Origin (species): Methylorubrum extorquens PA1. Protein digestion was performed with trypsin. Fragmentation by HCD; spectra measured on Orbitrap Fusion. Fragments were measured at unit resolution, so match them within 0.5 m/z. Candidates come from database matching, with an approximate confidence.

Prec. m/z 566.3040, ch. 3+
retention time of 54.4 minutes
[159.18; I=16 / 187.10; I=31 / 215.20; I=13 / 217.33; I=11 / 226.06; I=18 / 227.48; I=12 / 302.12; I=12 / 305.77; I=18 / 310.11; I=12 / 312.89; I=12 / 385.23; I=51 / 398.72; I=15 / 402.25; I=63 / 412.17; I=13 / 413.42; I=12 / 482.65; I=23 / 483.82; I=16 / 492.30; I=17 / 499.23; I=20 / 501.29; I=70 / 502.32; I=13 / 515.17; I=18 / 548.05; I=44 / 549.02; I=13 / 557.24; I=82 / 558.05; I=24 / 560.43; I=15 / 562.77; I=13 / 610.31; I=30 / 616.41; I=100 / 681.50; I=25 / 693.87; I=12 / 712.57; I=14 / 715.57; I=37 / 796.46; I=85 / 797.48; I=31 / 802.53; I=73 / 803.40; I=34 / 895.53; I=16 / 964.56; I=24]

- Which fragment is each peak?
  - 402.25: y4
- 501.29: y5
- 616.41: y6
- 715.57: y7
- 802.53: y8
- 385.23: b3
- 610.31: b5
- 305.77: b5²⁺
- 681.50: b6
- 796.46: b7
- 398.72: b7²⁺
- 895.53: b8
- 215.20: y2-NH3
- 964.56: b9-H2O
- 560.43: p-H2O³⁺
- 502.32: y5 iso1
- 797.48: b7 iso1
- 803.40: y8 iso1

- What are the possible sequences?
    RLDPQADVSVDVGLGR - 0.99

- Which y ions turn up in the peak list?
  y4, y5, y6, y7 and y8.

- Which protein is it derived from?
  Heavy metal transporter (BK022_06545, A0A1S1PBE3), residues 30 to 45; it is shared, with other genes numbering 1.

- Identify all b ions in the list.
  b3, b5, b6, b7 and b8.